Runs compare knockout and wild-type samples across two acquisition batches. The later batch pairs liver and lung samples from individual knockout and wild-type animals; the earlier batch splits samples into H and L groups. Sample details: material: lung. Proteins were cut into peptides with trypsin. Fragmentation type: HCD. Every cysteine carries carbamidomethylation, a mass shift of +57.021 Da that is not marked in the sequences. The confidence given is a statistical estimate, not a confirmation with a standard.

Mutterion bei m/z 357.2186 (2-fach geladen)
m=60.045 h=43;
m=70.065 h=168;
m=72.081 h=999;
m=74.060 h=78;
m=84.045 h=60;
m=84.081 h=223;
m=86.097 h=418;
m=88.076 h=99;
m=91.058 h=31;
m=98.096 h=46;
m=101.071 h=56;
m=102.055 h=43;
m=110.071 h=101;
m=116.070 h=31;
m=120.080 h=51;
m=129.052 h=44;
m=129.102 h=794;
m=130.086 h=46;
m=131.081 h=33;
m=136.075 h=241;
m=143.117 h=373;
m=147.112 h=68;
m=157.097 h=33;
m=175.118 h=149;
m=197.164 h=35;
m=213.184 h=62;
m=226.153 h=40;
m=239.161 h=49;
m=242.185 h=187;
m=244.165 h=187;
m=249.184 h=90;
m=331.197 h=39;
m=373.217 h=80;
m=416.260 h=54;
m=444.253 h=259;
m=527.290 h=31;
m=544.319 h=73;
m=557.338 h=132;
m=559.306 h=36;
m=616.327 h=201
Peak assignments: nothing assigned
First choice: unassigned
Precursor neutral mass: 712.423 Da